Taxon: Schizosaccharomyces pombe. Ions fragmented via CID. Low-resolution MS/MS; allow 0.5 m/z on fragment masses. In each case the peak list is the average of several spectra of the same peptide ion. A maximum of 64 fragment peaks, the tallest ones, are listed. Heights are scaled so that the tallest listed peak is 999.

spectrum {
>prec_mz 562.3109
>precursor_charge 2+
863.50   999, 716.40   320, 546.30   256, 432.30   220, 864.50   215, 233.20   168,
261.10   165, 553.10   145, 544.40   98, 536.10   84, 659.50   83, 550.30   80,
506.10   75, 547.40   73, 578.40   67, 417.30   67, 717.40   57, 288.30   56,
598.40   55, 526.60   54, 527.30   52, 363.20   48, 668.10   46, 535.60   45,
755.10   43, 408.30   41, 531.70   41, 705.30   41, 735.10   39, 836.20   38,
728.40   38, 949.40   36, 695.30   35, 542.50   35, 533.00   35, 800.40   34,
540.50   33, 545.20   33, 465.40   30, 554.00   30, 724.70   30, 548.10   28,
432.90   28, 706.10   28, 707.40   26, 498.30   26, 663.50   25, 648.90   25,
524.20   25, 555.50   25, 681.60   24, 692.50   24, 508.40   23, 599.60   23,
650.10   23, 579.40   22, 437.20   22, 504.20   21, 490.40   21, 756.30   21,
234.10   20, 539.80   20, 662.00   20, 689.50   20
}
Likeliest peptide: FLFGLEELR
Confidence in the match: 0.99
Modified residues: none; Molecular formula: C54H82N12O14; Calculated mass: 1122.6073 Da; Intensity explained: 66%; Backbone bonds with an ion: 6 of 8; From protein: Origin recognition complex subunit 3 (orc3, Q10067); Position in protein: 660-668; Protein's organism: Schizosaccharomyces pombe; Stretches of unproven order: F1-L2, L8-R9
Peaks accounted for: y2 +LR = 288.30; y3 +E = 417.30; y4 +E = 546.30; y5 +L = 659.50; y6 +G = 716.40; y7 +F = 863.50; y7++ = 432.30; b2 +FL = 261.10; b3 +F = 408.30; b4 +G = 465.40; b5 +L = 578.40; b6 +E = 707.40; b6-H2O = 689.50; a2 = 233.20; a5 = 550.30; p-H2O++ = 553.10; y4 isotope = 547.40; b5 isotope = 579.40; y6 isotope = 717.40; y7 isotope = 864.50